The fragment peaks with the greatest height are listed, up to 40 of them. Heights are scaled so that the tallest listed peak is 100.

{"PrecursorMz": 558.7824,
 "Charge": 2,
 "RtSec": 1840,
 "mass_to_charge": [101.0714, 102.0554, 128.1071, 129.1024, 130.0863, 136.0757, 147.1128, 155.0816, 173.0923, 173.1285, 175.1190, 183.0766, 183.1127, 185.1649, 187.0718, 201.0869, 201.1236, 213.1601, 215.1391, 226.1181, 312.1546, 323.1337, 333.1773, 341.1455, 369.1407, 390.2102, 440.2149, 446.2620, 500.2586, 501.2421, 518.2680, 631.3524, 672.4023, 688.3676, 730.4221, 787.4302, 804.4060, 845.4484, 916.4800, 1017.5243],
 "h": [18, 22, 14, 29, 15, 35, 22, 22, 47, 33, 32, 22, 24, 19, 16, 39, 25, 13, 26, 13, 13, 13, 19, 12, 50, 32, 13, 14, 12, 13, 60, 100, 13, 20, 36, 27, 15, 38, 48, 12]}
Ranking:
* EAADVLQTNR: 0.90
Modified residues: none
Chemical formula: C45H77N15O18
Theoretical neutral mass: 1115.5571 Da
Intensity explained: 59%
Cleavages seen: 7 of 9
Protein: Nedd8-conjugating enzyme UbcE2M (UbcE2M, Q9VSF3)
Fragment annotation: 101.0714 imm(Q); 102.0554 a1; 173.0923 a2; 175.1190 y1; 183.0766 b2-H2O; 185.1649 VL-CO internal; 187.0718 AD internal; 201.0869 b2; 213.1601 VL internal; 369.1407 b4-H2O; 390.2102 y3; 500.2586 y4-H2O; 501.2421 y4-NH3; 518.2680 y4; 631.3524 y5; 730.4221 y6; 845.4484 y7; 916.4800 y8

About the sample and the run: The sample is from Drosophila melanogaster. The proteins were cleaved with trypsin. Spectra were recorded on Q Exactive using HCD fragmentation.